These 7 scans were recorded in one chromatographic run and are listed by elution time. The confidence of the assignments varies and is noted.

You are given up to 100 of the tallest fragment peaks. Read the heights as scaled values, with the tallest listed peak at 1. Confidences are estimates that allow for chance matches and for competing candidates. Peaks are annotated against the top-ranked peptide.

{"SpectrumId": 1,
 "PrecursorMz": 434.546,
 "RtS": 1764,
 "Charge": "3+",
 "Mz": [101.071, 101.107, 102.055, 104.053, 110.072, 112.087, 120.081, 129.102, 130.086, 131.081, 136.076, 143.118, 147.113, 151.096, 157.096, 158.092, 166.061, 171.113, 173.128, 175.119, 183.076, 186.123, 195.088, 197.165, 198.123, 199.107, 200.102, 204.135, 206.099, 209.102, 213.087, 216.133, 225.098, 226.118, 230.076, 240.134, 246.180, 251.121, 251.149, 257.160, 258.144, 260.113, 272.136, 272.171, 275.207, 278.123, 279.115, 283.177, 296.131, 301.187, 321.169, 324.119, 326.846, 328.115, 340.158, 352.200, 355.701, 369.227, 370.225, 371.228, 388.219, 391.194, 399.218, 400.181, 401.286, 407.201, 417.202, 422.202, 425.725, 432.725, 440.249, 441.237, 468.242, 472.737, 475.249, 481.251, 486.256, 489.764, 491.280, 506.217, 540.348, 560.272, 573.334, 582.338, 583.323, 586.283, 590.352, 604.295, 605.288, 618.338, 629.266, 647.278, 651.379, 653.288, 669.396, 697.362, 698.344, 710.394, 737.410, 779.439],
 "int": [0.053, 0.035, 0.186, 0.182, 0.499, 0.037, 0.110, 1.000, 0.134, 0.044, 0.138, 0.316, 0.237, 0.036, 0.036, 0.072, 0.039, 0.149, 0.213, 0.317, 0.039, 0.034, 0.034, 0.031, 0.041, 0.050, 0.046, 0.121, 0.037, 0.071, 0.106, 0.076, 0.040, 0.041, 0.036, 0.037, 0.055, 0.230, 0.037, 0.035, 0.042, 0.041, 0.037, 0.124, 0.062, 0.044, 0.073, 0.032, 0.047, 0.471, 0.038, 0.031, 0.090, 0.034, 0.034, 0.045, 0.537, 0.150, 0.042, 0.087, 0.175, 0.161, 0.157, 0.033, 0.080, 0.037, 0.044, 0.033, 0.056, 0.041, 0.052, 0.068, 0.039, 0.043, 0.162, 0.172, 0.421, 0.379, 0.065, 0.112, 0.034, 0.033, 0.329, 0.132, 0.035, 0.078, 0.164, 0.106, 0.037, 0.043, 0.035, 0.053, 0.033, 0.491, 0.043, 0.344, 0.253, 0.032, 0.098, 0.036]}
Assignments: 147.113 [y1]; 204.135 [y2]; 301.187 [y3]; 151.096 [y3++]; 388.219 [y4]; 475.249 [y5]; 604.295 [y6]; 371.228 [b3]; 486.256 [b4]; 698.344 [b6]; 129.102 [y1-H2O]; 130.086 [y1-NH3]; 186.123 [y2-H2O]; 283.177 [y3-H2O]; 586.283 [y6-H2O]; 400.181 [y8-NH3++]; 468.242 [b4-H2O]; 101.107 [a1]; 328.115 [int. DPD]; 102.055 [E immonium]
Candidate: KLEDPDESSPGK (98%)
Chemical formula: C54H88N14O23 | Monoisotopic mass: 1300.6147 Da | Species: Mus musculus

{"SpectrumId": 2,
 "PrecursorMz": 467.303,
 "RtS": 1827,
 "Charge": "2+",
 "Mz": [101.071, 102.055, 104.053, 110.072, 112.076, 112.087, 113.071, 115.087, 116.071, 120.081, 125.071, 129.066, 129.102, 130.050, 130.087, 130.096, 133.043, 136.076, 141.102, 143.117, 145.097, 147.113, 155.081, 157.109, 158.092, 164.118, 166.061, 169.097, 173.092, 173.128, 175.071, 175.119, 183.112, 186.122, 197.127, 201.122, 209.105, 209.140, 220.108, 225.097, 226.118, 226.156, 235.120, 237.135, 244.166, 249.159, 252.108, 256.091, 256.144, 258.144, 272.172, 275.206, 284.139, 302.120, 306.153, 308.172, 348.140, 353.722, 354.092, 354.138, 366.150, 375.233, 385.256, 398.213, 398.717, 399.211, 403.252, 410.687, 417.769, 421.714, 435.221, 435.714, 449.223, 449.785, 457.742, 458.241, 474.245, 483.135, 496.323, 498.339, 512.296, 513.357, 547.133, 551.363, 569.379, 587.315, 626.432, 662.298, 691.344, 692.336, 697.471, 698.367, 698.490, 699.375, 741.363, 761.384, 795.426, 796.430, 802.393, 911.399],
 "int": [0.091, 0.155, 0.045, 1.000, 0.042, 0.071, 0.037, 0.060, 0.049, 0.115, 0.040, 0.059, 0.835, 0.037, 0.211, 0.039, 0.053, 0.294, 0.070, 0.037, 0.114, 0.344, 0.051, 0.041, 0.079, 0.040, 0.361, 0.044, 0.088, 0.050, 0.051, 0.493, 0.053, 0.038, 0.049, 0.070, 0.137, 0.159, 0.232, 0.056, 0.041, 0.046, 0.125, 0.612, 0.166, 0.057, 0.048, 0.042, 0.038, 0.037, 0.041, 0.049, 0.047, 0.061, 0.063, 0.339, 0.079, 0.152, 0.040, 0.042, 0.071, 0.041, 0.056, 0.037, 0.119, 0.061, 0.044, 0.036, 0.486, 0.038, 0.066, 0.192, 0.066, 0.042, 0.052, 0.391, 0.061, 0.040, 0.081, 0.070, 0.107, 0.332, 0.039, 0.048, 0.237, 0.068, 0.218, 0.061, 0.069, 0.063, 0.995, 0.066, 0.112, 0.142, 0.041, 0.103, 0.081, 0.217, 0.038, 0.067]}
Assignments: 147.113 [y1]; 626.432 [y5]; 697.471 [y6]; 237.135 [b2]; 308.172 [b3]; 129.102 [y1-H2O]; 130.087 [y1-NH3]; 209.140 [a2]; 110.072 [H immonium]; 112.087 [R-NH3 immonium]
Candidate: HVAPLLRK (65%)

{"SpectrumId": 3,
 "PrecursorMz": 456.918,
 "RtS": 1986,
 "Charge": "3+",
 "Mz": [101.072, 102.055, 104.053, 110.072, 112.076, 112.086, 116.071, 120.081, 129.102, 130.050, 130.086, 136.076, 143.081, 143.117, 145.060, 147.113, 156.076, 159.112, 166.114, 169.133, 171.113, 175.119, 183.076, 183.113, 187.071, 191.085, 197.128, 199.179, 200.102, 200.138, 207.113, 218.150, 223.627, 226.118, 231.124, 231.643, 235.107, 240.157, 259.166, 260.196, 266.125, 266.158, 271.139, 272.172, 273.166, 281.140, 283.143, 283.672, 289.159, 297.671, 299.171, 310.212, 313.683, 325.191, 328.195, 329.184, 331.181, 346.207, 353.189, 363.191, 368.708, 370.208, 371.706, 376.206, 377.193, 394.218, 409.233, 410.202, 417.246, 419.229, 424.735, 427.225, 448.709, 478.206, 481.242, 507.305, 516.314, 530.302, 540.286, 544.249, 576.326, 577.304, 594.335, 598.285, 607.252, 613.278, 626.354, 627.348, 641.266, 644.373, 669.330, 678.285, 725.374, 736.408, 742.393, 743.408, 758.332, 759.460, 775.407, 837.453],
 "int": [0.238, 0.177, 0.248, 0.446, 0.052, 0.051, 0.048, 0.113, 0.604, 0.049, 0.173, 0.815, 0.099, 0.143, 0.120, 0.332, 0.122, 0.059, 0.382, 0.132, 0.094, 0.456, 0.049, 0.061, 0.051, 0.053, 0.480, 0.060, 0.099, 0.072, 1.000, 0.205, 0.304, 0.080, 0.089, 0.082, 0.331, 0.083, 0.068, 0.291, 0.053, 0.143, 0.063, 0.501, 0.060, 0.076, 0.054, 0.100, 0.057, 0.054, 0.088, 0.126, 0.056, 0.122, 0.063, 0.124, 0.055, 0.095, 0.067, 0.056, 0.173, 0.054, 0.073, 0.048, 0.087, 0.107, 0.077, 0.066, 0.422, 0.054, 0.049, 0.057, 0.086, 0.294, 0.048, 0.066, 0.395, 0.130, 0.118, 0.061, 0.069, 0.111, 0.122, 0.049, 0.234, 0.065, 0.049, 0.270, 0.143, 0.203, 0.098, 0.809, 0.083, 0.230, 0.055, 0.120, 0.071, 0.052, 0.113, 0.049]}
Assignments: 147.113 [y1]; 218.150 [y2]; 346.207 [y3]; 417.246 [y4]; 516.314 [y5]; 644.373 [y6]; 775.407 [y7]; 266.158 [b2]; 394.218 [b3]; 507.305 [b4]; 594.335 [b5]; 297.671 [b5++]; 725.374 [b6]; 363.191 [b6++]; 427.225 [b7++]; 129.102 [y1-H2O]; 130.086 [y1-NH3]; 200.138 [y2-H2O]; 328.195 [y3-H2O]; 329.184 [y3-NH3]; 627.348 [y6-NH3]; 376.206 [b3-H2O]; 377.193 [b3-NH3]; 576.326 [b5-H2O]; 577.304 [b5-NH3]; 289.159 [b5-NH3++]; 271.139 [int. AQA]; 299.171 [int. QVA]; 370.208 [int. VAQA]; 101.072 [Q immonium]; 104.053 [M immonium]; 110.072 [H immonium]
Candidate: KHQISMQVAQAK (99%)
Chemical formula: C58H101N19O17S | Monoisotopic mass: 1367.7344 Da | Species: Mus musculus

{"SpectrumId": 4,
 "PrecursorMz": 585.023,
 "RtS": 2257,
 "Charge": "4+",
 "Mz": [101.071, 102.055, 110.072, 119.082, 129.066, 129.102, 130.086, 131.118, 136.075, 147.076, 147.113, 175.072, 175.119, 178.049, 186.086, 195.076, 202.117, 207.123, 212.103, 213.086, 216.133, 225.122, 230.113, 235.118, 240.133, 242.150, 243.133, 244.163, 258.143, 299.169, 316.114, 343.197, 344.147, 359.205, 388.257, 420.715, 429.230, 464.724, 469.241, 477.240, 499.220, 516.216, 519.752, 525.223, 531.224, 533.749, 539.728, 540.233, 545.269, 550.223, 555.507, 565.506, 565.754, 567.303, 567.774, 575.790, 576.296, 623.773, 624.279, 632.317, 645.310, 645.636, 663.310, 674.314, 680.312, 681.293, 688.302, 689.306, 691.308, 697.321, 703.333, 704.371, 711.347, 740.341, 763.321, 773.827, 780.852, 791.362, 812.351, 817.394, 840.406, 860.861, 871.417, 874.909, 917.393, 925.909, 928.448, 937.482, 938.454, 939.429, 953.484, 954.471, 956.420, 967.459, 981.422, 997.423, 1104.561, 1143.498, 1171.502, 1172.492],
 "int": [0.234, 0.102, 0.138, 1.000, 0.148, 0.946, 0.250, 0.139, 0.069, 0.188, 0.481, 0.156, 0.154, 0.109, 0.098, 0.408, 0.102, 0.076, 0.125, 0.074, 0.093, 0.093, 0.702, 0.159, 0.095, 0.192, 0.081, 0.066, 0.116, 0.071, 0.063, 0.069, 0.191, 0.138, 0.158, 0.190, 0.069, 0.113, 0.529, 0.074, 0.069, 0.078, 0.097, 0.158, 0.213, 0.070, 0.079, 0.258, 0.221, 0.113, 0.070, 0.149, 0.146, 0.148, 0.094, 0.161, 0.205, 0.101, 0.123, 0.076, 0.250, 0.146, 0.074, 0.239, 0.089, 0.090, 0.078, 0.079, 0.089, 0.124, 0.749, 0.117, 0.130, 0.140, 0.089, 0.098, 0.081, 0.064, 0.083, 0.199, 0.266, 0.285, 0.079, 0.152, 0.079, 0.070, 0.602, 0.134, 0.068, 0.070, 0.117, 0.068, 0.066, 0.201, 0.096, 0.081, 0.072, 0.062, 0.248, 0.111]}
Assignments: 147.113 [y1]; 388.257 [y3]; 632.317 [y5]; 840.406 [y7]; 420.715 [y7++]; 937.482 [y8]; 469.241 [y8++]; 817.394 [y14++]; 545.269 [y14+++]; 874.909 [y15++]; 967.459 [y17++]; 645.310 [y17+++]; 674.314 [y18+++]; 703.333 [y19+++]; 230.113 [b2]; 917.393 [b9]; 688.302 [b19+++]; 129.102 [y1-H2O]; 130.086 [y1-NH3]; 258.143 [y2-NH3]; 212.103 [b2-H2O]; 213.086 [b2-NH3]; 997.423 [b10-NH3]; 499.220 [b10-NH3++]; 740.341 [b14-H2O++]; 202.117 [a2]; 316.114 [int. AED]; 550.223 [int. PHAED]; 663.310 [int. PHAEDL]; 101.071 [Q immonium]; 102.055 [E immonium]; 110.072 [H immonium]
Candidate: TQSSGQDGRPQEEPHAEDLQK (99%)
Chemical formula: C94H149N31O39 | Monoisotopic mass: 2336.0629 Da | Species: Mus musculus

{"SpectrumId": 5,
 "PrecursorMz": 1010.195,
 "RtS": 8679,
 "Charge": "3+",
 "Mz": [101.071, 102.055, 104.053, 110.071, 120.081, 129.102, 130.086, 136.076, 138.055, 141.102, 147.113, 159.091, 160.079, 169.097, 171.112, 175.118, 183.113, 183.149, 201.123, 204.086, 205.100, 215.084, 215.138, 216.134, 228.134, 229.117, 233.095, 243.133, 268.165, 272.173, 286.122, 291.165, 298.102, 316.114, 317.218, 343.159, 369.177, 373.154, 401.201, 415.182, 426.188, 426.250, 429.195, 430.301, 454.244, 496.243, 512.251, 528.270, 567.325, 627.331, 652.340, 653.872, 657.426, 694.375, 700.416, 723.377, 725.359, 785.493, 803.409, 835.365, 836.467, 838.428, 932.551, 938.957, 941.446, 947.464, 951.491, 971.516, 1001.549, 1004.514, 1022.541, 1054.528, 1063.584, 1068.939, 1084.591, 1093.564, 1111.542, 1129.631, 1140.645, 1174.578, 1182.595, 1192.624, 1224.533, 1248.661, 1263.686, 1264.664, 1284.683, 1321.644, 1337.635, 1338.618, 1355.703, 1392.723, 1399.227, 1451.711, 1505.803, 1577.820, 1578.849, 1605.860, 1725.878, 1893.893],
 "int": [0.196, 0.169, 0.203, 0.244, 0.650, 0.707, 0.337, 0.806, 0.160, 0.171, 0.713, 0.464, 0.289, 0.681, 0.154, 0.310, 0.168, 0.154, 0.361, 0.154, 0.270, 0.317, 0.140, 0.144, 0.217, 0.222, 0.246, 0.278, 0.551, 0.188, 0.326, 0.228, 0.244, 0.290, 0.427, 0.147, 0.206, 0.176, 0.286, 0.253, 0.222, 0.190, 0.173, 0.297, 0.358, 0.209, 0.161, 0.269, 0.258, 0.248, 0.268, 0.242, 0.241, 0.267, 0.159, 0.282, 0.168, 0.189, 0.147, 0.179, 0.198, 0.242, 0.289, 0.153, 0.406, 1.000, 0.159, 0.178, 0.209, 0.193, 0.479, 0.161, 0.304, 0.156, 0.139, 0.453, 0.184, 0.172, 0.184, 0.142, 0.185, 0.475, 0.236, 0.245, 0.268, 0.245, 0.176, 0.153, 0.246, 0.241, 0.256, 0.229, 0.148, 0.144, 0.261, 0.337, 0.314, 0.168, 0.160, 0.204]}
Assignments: 147.113 [y1]; 317.218 [y3]; 430.301 [y4]; 657.426 [y6]; 785.493 [y7]; 932.551 [y8]; 1063.584 [y9]; 1192.624 [y10]; 1355.703 [y11]; 1725.878 [y14]; 1140.645 [y19++]; 1248.661 [y21++]; 233.095 [b2]; 652.340 [b13++]; 129.102 [y1-H2O]; 130.086 [y1-NH3]; 1578.849 [y13-H2O]; 215.084 [b2-H2O]; 286.122 [b3-H2O]; 373.154 [b4-H2O]; 205.100 [a2]; 1004.514 [precursor-NH3+++]; 401.201 [int. ASEL]; 101.071 [Q immonium]; 102.055 [E immonium]; 104.053 [M immonium]; 120.081 [F immonium]; 136.076 [Y immonium]
Candidate: MTASAASELILSKEQLYEMFQNILGIK (99%)
Chemical formula: C135H222N32O42S2 | Monoisotopic mass: 3027.5661 Da | Species: Mus musculus

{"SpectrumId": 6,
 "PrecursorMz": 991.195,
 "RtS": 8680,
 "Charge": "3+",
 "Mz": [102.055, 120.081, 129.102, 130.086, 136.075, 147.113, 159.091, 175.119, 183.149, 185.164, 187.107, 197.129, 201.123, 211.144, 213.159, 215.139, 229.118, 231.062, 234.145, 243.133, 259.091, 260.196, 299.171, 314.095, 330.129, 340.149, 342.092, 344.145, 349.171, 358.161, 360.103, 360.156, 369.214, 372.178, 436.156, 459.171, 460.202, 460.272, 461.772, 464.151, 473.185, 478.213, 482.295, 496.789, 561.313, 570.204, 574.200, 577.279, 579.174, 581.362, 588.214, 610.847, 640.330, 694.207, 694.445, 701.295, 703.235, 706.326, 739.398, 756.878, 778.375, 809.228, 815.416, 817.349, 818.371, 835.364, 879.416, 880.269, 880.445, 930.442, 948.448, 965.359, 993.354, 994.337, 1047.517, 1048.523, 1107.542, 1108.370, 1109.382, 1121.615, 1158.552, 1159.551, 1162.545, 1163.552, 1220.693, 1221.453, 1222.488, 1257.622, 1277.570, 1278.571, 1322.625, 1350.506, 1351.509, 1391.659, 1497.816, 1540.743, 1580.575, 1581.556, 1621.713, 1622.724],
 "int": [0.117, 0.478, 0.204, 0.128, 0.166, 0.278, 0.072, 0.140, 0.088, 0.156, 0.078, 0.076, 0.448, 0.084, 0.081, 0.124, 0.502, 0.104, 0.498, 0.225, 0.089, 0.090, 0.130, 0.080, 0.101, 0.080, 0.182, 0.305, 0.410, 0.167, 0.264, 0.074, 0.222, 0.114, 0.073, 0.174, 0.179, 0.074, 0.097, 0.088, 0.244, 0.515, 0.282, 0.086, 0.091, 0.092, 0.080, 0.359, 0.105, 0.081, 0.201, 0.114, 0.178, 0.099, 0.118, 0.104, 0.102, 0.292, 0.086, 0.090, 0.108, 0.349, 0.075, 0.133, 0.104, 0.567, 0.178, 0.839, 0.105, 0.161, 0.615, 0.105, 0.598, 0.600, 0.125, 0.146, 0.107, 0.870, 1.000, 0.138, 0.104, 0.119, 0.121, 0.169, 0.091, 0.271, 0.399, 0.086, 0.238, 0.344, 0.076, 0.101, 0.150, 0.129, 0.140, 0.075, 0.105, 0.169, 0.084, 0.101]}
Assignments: 147.113 [y1]; 260.196 [y2]; 460.272 [y4]; 778.375 [y7]; 879.416 [y8]; 1107.542 [y10]; 213.159 [b2]; 581.362 [b6]; 694.445 [b7]; 129.102 [y1-H2O]; 130.086 [y1-NH3]; 1158.552 [y11-CH4SO]; 1257.622 [y12-CH4SO]; 185.164 [a2]; 102.055 [E immonium]; 120.081 [F immonium]; 1159.551 [y11-CH4SO 13C]
Candidate: LVPLSAIPGSVVAEVFAVDIDTGM[Oxidation]NAELK (90%)
Chemical formula: C133H219N31O43S | Monoisotopic mass: 2970.5624 Da | Species: Mus musculus

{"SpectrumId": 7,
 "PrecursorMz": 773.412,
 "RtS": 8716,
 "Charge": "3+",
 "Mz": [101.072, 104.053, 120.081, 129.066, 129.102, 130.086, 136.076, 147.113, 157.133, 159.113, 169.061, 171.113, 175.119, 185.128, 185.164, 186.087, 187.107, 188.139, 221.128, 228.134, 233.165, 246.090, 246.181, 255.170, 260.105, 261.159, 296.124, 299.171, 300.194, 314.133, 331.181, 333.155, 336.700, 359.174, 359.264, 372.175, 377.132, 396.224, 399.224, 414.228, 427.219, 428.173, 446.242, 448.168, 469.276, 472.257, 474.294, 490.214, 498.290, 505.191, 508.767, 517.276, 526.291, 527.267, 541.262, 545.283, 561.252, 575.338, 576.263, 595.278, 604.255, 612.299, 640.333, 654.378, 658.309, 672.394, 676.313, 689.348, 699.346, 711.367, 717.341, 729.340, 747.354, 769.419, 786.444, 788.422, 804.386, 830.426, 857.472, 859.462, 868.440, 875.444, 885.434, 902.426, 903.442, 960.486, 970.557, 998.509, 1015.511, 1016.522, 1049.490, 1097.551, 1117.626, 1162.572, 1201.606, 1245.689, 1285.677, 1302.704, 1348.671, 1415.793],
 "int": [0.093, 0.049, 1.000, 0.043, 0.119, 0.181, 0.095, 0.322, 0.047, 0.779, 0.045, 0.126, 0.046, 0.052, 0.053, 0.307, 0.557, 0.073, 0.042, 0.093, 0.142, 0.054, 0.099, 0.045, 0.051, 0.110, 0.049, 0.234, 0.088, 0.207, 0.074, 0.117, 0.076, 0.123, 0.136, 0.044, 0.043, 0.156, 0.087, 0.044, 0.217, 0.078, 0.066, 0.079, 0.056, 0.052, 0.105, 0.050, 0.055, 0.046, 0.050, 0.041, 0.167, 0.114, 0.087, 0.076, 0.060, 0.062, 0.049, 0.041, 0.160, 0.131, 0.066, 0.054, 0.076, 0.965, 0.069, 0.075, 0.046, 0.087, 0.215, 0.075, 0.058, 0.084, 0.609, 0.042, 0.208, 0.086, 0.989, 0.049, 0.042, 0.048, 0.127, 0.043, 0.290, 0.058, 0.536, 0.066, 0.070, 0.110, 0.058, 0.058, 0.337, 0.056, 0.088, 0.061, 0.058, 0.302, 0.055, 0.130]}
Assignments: 147.113 [y1]; 246.181 [y2]; 359.264 [y3]; 474.294 [y4]; 575.338 [y5]; 672.394 [y6]; 336.700 [y6++]; 786.444 [y7]; 857.472 [y8]; 970.557 [y9]; 1117.626 [y10]; 1245.689 [y11]; 1302.704 [y12]; 1415.793 [y13]; 187.107 [b2]; 300.194 [b3]; 414.228 [b5]; 545.283 [b6]; 676.313 [b7]; 747.354 [b8]; 804.386 [b9]; 903.442 [b10]; 1016.522 [b11]; 1201.606 [b13]; 1348.671 [b14]; 129.102 [y1-H2O]; 130.086 [y1-NH3]; 654.378 [y6-H2O]; 769.419 [y7-NH3]; 1285.677 [y12-NH3]; 396.224 [b5-H2O]; 527.267 [b6-H2O]; 658.309 [b7-H2O]; 729.340 [b8-H2O]; 885.434 [b10-H2O]; 998.509 [b11-H2O]; 159.113 [a2]; 517.276 [a6]; 875.444 [a10]; 129.066 [int. AG]; 157.133 [int. LA-CO]; 171.113 [int. IG]; 185.128 [int. LA]; 186.087 [int. GQ]; 228.134 [int. IGG]; 233.165 [int. FL-CO]; 246.090 [int. GGM]; 260.105 [int. MAG]; 261.159 [int. FL]; 296.124 [int. PTD-H2O]; 299.171 [int. IGQ]; 314.133 [int. PTD]; 333.155 [int. GQF]; 359.174 [int. IGGM]; 377.132 [int. GGMM]; 427.219 [int. PTDL]; 446.242 [int. IGQF]; 526.291 [int. PTDLV]; 101.072 [Q immonium]; 104.053 [M immonium]; 120.081 [F immonium]
Candidate: SVIGGMMAGVIGQFLANPTDLVK (99%)
Chemical formula: C103H172N26O30S2 | Monoisotopic mass: 2317.2174 Da | Species: Mus musculus

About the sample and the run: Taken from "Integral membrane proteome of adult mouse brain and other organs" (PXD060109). Sample organism: Mus musculus. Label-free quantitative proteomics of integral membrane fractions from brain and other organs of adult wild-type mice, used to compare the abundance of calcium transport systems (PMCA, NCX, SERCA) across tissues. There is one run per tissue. Conditions of this sample: genotype: wild type; material: forebrain; extract: integral membrane fraction (carbonate-extracted); time: adult. Digest: trypsin.